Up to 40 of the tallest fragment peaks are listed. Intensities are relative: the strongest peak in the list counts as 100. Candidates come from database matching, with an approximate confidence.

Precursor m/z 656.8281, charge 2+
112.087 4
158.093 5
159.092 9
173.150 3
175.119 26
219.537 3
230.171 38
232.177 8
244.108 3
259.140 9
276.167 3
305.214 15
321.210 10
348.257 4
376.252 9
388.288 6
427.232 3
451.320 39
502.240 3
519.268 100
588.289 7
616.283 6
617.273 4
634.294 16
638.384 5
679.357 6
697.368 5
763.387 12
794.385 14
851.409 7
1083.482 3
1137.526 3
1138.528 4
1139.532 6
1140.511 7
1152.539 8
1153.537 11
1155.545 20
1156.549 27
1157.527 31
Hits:
* [+304.2071]-ASSEN[+0.9840]GWTR [secure]
Modifications: a TMTpro tag on the N-terminus and deamidation on N5 | Theoretical neutral mass: 1311.6380 Da | Backbone bonds with an ion: 6 of 8
Ion assignments: y4 = 519.268, y1 = 175.119, y5 = 634.294, cleaved tag = 305.214, b5 = 794.385, immonium W = 159.092, y2-17 = 259.140, b1 = 376.252, b6 = 851.409, b4 = 679.357, y5-18 = 616.283, y1-17 = 158.093, immonium R-17 = 112.087, a1 = 348.257, y5-17 = 617.273, b8 = 1138.528, y4-17 = 502.240, y2 = 276.167, internal GW = 244.108

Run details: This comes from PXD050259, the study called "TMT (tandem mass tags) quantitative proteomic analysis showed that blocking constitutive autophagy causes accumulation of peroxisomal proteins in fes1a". Organism of origin: Arabidopsis thaliana. Sample conditions: material: seedlings; medium: MS solid medium. Digestion enzyme: trypsin. Recorded with HCD fragmentation (instrument: Q Exactive HF).